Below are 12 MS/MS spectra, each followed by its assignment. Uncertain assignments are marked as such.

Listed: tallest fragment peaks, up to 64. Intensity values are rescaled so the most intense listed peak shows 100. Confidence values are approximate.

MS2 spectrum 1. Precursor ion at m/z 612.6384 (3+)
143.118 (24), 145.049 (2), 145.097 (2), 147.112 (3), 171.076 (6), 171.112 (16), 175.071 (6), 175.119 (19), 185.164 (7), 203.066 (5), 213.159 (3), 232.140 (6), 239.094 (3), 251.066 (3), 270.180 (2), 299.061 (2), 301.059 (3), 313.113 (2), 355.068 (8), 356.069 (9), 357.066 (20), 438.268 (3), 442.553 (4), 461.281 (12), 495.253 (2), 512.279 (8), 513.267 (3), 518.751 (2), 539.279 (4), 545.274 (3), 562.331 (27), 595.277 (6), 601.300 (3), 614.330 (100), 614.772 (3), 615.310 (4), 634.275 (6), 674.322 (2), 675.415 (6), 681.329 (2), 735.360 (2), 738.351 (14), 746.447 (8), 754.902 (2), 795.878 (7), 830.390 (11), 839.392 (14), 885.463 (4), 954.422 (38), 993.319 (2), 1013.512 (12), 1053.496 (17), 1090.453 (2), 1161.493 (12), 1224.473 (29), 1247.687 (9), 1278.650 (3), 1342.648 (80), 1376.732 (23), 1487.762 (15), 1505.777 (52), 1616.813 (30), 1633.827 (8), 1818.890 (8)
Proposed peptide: DSQEEEK[Methyl]TEALTSAKR, 60%; alternatively DSQEEE[Methyl]KTEALTSAKR, 15%; alternatively DSQEEEKTE[Methyl]ALTSAKR, 15%
Marked peaks, assuming the first:
m/z 175.07: a2
m/z 175.12: y1
m/z 203.07: b2
m/z 313.11: b3-H2O
m/z 461.28: y4
m/z 562.33: y5
m/z 675.42: y6
m/z 746.45: y7
m/z 1090.45: b9
m/z 1161.49: b10
m/z 1247.69: y11
m/z 1376.73: y12
m/z 1487.76: y13-H2O
m/z 1505.78: y13
m/z 1616.81: y14-NH3
m/z 1633.83: y14

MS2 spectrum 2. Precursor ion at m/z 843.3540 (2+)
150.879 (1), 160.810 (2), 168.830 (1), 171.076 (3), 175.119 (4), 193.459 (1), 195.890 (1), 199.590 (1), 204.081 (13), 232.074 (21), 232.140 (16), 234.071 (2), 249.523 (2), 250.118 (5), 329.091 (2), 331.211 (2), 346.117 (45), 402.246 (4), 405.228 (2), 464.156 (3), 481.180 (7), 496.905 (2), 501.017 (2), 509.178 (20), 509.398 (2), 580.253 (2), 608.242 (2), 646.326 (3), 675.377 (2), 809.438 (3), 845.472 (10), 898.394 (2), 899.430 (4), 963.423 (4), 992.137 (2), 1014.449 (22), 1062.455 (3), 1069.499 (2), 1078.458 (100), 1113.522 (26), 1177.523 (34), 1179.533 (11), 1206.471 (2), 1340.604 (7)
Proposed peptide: C[Carbamidomethyl]ANYVN[Deamidated]GNM[Oxidation]ENAVGR, 98%
Molecular formula: C66H104N22O26S2
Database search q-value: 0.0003
Organism: Homo sapiens
Marked peaks:
m/z 175.12: y1
m/z 204.08: a2
m/z 232.07: b2
m/z 232.14: y2
m/z 329.09: b3-NH3
m/z 331.21: y3
m/z 346.12: b3
m/z 402.25: y4
m/z 509.18: b4
m/z 580.25: y11-H2O++
m/z 608.24: b5
m/z 899.43: y9-CH4SO
m/z 963.42: y9
m/z 1078.46: y10
m/z 1113.52: y11-CH4SO
m/z 1177.52: y11
m/z 1340.60: y12

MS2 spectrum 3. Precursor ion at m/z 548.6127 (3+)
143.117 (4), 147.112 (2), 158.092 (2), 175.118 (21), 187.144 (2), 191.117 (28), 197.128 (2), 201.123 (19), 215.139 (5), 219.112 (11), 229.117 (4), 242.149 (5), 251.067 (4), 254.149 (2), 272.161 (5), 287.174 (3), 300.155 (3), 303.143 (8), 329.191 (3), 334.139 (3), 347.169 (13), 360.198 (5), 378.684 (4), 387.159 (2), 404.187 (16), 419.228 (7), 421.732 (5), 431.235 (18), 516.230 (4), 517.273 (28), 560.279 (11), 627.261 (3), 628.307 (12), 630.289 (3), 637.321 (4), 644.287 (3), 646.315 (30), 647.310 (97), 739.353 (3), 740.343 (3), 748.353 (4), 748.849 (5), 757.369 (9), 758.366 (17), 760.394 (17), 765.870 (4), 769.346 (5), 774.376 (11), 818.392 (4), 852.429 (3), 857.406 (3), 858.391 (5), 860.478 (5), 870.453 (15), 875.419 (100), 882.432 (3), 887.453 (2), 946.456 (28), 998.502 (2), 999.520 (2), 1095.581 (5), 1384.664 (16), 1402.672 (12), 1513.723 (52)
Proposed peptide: LQEK[Methyl]EDLQELNDR, 65%; alternatively LQEKE[Methyl]DLQELNDR, 15%; alternatively LQEKED[Methyl]LQELNDR, 10%
Organism: Homo sapiens
Marked peaks, assuming the first:
m/z 158.09: y1-NH3
m/z 175.12: y1
m/z 242.15: b2
m/z 378.68: y6-H2O++
m/z 387.16: y3-NH3
m/z 404.19: y3
m/z 516.23: int. EK[Methyl]ED
m/z 517.27: y4
m/z 628.31: y5-H2O
m/z 637.32: y10++
m/z 646.32: y5
m/z 739.35: b6-H2O
m/z 740.34: b6-NH3
m/z 757.37: b6
m/z 765.87: y12++
m/z 774.38: y6
m/z 870.45: b7
m/z 887.45: y7
m/z 998.50: b8
m/z 1384.66: y11-H2O
m/z 1402.67: y11

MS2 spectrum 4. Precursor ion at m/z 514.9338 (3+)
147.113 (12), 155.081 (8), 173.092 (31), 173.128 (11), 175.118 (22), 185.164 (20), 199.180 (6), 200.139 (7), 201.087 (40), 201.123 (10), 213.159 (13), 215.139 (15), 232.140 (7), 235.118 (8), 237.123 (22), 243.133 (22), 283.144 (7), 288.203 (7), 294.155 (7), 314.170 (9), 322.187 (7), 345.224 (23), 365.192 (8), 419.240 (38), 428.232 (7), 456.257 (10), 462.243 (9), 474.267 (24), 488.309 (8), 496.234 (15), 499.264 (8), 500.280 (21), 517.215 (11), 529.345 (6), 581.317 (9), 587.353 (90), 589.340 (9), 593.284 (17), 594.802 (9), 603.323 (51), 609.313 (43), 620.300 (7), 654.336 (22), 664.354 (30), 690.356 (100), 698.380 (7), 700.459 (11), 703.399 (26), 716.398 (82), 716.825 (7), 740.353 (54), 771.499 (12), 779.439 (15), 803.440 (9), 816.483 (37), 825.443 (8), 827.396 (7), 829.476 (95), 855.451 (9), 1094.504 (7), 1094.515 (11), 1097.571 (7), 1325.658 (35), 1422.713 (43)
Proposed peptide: FPHK[Formyl]AMISSPPFR, 85%
Molecular formula: C72H107N19O17S
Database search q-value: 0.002
Organism: Homo sapiens
Marked peaks:
m/z 175.12: y1
m/z 322.19: y2
m/z 365.19: int. HK[Formyl]A
m/z 419.24: y3
m/z 462.24: int. PHK[Formyl]A
m/z 496.23: int. HK[Formyl]AM
m/z 499.26: y4-NH3
m/z 581.32: a5
m/z 593.28: int. PHK[Formyl]AM
m/z 603.32: y5
m/z 609.31: b5
m/z 690.36: y6
m/z 740.35: b6
m/z 803.44: y7

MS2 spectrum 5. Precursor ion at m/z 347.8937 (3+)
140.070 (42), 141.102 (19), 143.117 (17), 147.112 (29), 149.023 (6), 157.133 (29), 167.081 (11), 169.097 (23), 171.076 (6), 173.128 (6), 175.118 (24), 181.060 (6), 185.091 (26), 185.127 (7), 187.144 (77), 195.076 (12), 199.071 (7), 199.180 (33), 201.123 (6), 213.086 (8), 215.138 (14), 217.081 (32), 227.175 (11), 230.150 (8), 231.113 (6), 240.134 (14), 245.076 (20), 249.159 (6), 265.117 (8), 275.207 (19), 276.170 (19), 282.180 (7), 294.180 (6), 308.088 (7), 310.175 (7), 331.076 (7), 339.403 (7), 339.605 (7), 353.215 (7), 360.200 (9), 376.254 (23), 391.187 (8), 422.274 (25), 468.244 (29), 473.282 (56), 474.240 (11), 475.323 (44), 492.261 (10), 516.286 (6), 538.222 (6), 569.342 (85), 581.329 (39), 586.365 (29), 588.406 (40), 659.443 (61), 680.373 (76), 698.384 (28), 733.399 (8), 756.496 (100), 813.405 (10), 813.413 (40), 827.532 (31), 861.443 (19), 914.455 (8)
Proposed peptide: TIAPALVSK[Methyl]K, 60%
Marked peaks:
m/z 147.11: y1
m/z 187.14: a2
m/z 215.14: b2
m/z 240.13: int. APA
m/z 282.18: int. IAP
m/z 353.22: int. IAPA
m/z 376.25: y3
m/z 475.32: y4
m/z 588.41: y5
m/z 659.44: y6
m/z 756.50: y7
m/z 827.53: y8

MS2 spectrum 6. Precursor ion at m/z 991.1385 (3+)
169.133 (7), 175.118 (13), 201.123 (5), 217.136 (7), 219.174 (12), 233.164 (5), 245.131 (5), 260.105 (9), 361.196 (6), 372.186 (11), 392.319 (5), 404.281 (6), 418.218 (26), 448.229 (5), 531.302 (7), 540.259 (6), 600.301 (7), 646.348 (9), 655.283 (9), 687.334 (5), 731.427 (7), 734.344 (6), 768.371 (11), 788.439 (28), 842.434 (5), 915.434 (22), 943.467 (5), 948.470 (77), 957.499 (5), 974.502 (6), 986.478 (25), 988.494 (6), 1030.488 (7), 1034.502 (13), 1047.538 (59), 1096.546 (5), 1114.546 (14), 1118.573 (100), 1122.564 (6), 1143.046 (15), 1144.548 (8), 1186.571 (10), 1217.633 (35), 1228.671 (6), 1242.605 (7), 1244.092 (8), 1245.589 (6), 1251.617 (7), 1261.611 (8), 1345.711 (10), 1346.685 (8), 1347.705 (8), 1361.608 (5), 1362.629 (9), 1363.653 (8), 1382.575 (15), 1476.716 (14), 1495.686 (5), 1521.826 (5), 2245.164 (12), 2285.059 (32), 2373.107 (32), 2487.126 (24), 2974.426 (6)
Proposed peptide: ISGNLDSPEGGFDAIMQVAVC[Carbamidomethyl]GSLIGWR with a sodium ion in place of a proton (+21.982 Da); the site is not settled, 90%
Organism: Homo sapiens
Marked peaks:
m/z 175.12: y1
m/z 201.12: b2
m/z 217.14: int. IM-CO
m/z 245.13: int. IM
m/z 260.11: int. MQ
m/z 361.20: y2
m/z 372.19: b4
m/z 418.22: y3
m/z 531.30: y4
m/z 600.30: b6
m/z 687.33: b7
m/z 731.43: y6
m/z 788.44: y7
m/z 948.47: y8
m/z 1047.54: y9
m/z 1118.57: y10
m/z 1143.05: y21++
m/z 1186.57: y22++
m/z 1217.63: y11
m/z 1244.09: y23++
m/z 1345.71: y12
m/z 1382.58: b14
m/z 1476.72: y13
m/z 1495.69: b15
m/z 2285.06: y21
m/z 2487.13: y23

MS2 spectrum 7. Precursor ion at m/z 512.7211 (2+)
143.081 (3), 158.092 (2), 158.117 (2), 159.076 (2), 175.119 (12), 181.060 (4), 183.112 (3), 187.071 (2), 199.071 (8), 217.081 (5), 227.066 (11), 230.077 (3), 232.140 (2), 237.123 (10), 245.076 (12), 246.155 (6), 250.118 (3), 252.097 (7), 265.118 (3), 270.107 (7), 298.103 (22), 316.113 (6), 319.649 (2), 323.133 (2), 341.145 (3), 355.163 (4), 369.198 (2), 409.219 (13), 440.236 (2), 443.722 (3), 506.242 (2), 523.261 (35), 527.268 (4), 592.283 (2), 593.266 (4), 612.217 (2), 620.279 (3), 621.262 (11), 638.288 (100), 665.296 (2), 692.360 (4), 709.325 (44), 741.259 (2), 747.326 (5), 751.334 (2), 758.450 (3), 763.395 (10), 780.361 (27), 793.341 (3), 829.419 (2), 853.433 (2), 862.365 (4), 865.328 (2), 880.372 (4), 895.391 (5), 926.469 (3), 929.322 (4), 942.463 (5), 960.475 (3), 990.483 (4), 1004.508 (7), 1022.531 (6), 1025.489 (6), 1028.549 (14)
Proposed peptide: EDAAS[Formyl]NYAR, 90%
Molecular formula: C41H61N13O18
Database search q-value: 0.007
Organism: Homo sapiens
Marked peaks:
m/z 143.08: int. AA
m/z 158.09: y1-NH3
m/z 159.08: int. DA-CO
m/z 175.12: y1
m/z 187.07: int. DA
m/z 217.08: a2
m/z 227.07: b2-H2O
m/z 230.08: int. S[Formyl]N
m/z 245.08: b2
m/z 246.16: y2
m/z 298.10: b3-H2O
m/z 316.11: b3
m/z 319.65: y5++
m/z 355.16: y6++
m/z 409.22: y3
m/z 523.26: y4
m/z 620.28: y5-H2O
m/z 621.26: y5-NH3
m/z 638.29: y5
m/z 709.33: y6
m/z 780.36: y7
m/z 895.39: y8

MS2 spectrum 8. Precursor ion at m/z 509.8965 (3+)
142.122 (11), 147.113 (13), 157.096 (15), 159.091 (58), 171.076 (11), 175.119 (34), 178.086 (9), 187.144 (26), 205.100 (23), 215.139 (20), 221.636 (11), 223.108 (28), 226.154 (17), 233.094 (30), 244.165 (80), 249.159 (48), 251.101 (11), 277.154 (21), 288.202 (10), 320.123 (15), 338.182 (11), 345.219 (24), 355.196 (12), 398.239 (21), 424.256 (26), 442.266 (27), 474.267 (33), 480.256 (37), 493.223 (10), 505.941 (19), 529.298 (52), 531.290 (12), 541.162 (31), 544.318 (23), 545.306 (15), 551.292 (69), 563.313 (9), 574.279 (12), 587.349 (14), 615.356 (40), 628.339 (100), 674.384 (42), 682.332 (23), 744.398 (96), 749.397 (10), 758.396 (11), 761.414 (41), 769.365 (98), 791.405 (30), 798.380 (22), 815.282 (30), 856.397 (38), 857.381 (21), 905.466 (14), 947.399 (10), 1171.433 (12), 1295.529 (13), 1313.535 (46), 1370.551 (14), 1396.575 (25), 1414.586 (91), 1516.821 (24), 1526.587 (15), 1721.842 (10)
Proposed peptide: ITC[Carbamidomethyl]TEEGWSPTPK plus a sodium ion in place of a proton (+21.982 Da), site not determined, 90%
Marked peaks:
m/z 147.11: y1
m/z 159.09: imm. W
m/z 187.14: a2
m/z 215.14: b2
m/z 221.64: y4++
m/z 226.15: y2-H2O
m/z 244.17: y2
m/z 424.26: y4-H2O
m/z 442.27: y4
m/z 529.30: y5
m/z 1295.53: y11-H2O
m/z 1313.54: y11
m/z 1396.58: y12-H2O
m/z 1414.59: y12

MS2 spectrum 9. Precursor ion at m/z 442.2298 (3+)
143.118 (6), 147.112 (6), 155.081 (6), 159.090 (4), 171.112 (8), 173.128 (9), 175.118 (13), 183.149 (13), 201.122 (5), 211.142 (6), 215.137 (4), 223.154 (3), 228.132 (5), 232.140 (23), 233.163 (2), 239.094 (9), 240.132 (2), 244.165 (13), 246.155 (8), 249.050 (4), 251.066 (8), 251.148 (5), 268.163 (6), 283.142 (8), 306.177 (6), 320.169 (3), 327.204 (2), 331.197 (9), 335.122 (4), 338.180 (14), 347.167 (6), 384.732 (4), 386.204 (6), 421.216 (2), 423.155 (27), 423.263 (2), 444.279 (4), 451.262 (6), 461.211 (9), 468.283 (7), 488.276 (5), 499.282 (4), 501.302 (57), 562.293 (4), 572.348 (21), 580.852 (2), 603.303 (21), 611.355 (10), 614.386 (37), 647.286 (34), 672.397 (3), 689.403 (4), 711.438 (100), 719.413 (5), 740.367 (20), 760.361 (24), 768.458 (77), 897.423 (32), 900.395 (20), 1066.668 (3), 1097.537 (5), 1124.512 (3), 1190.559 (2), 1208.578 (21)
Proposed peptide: VQSLHLWNN[Deamidated]GR, 99%
Molecular formula: C58H89N19O17
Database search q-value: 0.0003
Organism: Homo sapiens
Marked peaks:
m/z 159.09: imm. W
m/z 175.12: y1
m/z 228.13: b2
m/z 232.14: y2
m/z 320.17: int. SLH-H2O
m/z 338.18: int. SLH
m/z 347.17: y3
m/z 451.26: int. SLHL
m/z 461.21: y4
m/z 647.29: y5
m/z 760.36: y6
m/z 897.42: y7
m/z 1097.54: y9
m/z 1208.58: y10-NH3

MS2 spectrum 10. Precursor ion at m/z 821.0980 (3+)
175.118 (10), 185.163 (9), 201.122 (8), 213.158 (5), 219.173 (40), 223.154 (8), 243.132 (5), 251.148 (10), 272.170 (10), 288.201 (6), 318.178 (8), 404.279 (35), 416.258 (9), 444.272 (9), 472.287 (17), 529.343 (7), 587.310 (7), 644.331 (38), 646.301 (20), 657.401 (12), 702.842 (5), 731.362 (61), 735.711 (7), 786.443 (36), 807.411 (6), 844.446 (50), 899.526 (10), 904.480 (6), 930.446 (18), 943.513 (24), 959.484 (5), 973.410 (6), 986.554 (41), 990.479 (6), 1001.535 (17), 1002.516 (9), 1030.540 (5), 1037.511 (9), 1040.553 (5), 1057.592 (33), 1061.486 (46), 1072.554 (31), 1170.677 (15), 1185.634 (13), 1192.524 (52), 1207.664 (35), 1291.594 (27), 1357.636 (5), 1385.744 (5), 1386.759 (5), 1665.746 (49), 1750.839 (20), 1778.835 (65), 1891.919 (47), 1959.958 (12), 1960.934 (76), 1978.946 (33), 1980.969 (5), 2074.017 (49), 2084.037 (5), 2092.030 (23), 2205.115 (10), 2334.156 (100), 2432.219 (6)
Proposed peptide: N[Deamidated]TVSREELMMVLASLEQLQIR, 90%
Molecular formula: C104H181N29O35S2
Organism: Homo sapiens
Marked peaks:
m/z 175.12: y1
m/z 288.20: y2
m/z 416.26: y3
m/z 529.34: y4
m/z 646.30: b11++
m/z 657.40: y5
m/z 702.84: b12++
m/z 786.44: y6
m/z 899.53: y7
m/z 930.45: b8
m/z 986.55: y8
m/z 1057.59: y9
m/z 1061.49: b9
m/z 1170.68: y10
m/z 1192.52: b10
m/z 1291.59: b11

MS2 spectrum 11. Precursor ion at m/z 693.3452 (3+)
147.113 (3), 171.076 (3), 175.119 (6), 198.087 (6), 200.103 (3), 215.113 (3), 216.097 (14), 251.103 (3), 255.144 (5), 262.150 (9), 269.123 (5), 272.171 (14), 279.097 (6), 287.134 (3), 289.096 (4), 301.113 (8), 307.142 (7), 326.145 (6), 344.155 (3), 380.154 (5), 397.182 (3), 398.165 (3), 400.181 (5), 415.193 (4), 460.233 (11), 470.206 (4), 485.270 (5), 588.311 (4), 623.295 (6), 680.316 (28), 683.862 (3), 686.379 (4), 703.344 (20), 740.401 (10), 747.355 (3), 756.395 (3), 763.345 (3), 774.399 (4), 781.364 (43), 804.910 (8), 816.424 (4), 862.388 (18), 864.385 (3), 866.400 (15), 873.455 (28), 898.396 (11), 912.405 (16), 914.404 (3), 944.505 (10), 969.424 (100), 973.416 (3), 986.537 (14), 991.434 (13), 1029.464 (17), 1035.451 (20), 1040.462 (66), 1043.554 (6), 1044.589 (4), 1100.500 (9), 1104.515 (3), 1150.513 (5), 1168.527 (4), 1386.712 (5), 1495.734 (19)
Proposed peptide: K[Methyl]NLDSTTVAVHGEEIYC[Carbamidomethyl]K, 75%; alternatively KNLD[Methyl]STTVAVHGEEIYC[Carbamidomethyl]K, 15%
Organism: Homo sapiens
Marked peaks, assuming the first:
m/z 147.11: y1
m/z 307.14: y2
m/z 470.21: y3
m/z 485.27: b4
m/z 703.34: y12++
m/z 756.40: b7-H2O
m/z 774.40: b7
m/z 804.91: b15++
m/z 873.46: b8
m/z 898.40: y7
m/z 944.51: b9
m/z 1035.45: y8
m/z 1043.55: b10
m/z 1495.73: b14

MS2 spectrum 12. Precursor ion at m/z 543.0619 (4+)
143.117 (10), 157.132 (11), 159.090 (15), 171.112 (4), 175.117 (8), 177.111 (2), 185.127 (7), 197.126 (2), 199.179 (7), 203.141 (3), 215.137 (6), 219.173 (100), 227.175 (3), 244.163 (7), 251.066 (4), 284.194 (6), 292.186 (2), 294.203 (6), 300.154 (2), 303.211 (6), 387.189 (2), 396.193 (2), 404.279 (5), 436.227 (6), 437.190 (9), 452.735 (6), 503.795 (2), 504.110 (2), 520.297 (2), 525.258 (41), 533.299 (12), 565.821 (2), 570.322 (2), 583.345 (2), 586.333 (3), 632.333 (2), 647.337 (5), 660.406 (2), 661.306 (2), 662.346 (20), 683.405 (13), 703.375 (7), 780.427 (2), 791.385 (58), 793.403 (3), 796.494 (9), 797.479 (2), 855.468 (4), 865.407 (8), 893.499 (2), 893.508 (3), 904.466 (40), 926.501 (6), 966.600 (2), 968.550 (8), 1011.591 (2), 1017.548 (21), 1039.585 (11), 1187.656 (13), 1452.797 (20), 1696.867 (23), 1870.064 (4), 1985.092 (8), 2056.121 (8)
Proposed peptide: LADLK[Methyl]QLWGLLIEETEKR, 85%
Molecular formula: C99H165N25O29
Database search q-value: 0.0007
Organism: Homo sapiens
Marked peaks:
m/z 143.12: int. GL-CO
m/z 157.13: a2
m/z 159.09: imm. W
m/z 171.11: int. GL
m/z 175.12: y1
m/z 185.13: b2
m/z 199.18: int. LL-CO
m/z 227.18: int. LL
m/z 284.19: int. GLL
m/z 300.15: b3
m/z 303.21: y2
m/z 387.19: y6-H2O++
m/z 396.19: y6++
m/z 452.74: y7++
m/z 520.30: b9++
m/z 533.30: y4
m/z 565.82: y9++
m/z 586.33: y14+++
m/z 662.35: y5
m/z 683.41: b6
m/z 791.39: y6
m/z 796.49: b7
m/z 904.47: y7
m/z 1011.59: a9
m/z 1017.55: y8
m/z 1039.59: b9
m/z 1187.66: y10
m/z 1870.06: y15
m/z 1985.09: y16
m/z 2056.12: y17

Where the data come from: organism=Homo sapiens. Observational proteomic study comparing podocyte proteins in laser-microdissected glomeruli from kidney biopsies of adults with minimal change disease and primary focal segmental glomerulosclerosis against membranous nephropathy (proteinuric control) and time-zero kidney transplant biopsies (nonproteinuric control). Each case was processed and analysed separately by label-free LC-MS/MS. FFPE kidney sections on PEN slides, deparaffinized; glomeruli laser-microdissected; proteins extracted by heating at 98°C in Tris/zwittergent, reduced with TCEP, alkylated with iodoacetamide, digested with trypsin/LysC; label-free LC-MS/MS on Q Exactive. Digestion protease: trypsin. Data were collected on Q Exactive.